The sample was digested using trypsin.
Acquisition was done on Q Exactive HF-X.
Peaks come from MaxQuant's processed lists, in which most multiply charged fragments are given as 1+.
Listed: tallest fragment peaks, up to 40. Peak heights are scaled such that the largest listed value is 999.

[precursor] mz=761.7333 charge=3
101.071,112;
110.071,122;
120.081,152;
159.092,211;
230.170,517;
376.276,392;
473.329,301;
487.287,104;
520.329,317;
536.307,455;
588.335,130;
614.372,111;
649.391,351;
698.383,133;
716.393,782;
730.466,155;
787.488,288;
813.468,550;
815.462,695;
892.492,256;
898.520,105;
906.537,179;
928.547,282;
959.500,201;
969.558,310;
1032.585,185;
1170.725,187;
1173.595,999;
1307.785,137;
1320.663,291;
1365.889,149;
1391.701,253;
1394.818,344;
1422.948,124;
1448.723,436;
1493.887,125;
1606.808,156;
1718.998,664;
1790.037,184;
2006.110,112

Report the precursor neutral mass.
In daltons, 2282.178, from (m/z − 1.00728) × 3.

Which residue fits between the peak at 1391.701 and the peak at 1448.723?
A residue mass of 57.021, that of glycine (G), matches the observed gap of 57.022.

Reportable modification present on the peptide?
The answer is yes: a TMT 6/10/11-plex tag on the N-terminus, carbamidomethylation on C14 and a TMT 6/10/11-plex tag on K15.

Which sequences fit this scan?
(tmt)-RSEVEEVDFAGWLC(cam)K(tmt)
Reliability: 0.99

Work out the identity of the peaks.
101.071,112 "?";
110.071,122 "?";
120.081,152 "immonium F";
159.092,211 "immonium W";
230.170,517 "intact tag";
376.276,392 "y1";
473.329,301 "?";
487.287,104 "?";
520.329,317 "?";
536.307,455 "y2";
588.335,130 "?";
614.372,111 "?";
649.391,351 "y3";
698.383,133 "?";
716.393,782 "?";
730.466,155 "?";
787.488,288 "?";
813.468,550 "?";
815.462,695 "?";
892.492,256 "y5";
898.520,105 "?";
906.537,179 "?";
928.547,282 "?";
959.500,201 "b6";
969.558,310 "?";
1032.585,185 "?";
1170.725,187 "?";
1173.595,999 "b8";
1307.785,137 "?";
1320.663,291 "b9";
1365.889,149 "?";
1391.701,253 "b10";
1394.818,344 "?";
1422.948,124 "?";
1448.723,436 "b11";
1493.887,125 "?";
1606.808,156 "?";
1718.998,664 "?";
1790.037,184 "?";
2006.110,112 "?"